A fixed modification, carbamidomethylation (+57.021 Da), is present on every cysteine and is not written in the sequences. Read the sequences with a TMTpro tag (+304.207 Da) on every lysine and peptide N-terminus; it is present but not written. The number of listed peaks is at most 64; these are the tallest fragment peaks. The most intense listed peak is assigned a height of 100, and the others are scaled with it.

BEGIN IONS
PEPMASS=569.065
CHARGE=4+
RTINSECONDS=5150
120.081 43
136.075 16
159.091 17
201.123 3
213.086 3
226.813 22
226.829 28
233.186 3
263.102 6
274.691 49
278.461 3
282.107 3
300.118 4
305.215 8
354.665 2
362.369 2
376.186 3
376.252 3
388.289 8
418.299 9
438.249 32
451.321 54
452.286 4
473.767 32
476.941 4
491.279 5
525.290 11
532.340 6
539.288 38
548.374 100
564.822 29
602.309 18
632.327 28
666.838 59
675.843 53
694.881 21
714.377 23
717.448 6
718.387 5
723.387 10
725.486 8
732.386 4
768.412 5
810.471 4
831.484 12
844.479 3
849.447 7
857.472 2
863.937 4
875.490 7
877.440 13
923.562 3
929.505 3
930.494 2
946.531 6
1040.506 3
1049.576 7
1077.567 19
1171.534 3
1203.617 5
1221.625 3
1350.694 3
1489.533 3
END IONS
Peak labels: y1 +K at 451.32, y2 +P at 548.37, y2^2+ at 274.69, y4 +FD at 810.47, y5 +L at 923.56, b5 at 875.49, b5^2+ at 438.25, b6 +A at 946.53, b6^2+ at 473.77, b7 +M at 1077.57, b7^2+ at 539.29, b8^2+ +W at 632.33, b9 +S at 1350.69, b9^2+ at 675.84, b10^2+ +L at 732.39, b5-18 at 857.47, b6-17 at 929.51, b9-18^2+ at 666.84, b10-18^2+ at 723.39, a7 at 1049.58, SL internal at 201.12, DP internal at 213.09, FD internal at 263.10, LFD internal at 376.19, imm. F at 120.08, imm. W at 159.09, whole tag at 305.22
Match: RVEADAMWSLFDPK, probability 0.90
Mods: only the fixed ones | Chemical formula: C91[13C]14H163N21[15N]4O28S | Matched intensity: 66% | Backbone bonds with an ion: 8 of 13 | Protein: Ribonucleoside-diphosphate reductase (nrdA, Q6MLM3) | Species: Bdellovibrio bacteriovorus | Measured neutral mass: 2272.231 Da | Residues whose order the peaks leave open: R1-D5, F11-D12

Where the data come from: The biological source of the sample is Bdellovibrio bacteriovorus HD100. Proteolysis was carried out with trypsin. The data come from Orbitrap Fusion Lumos.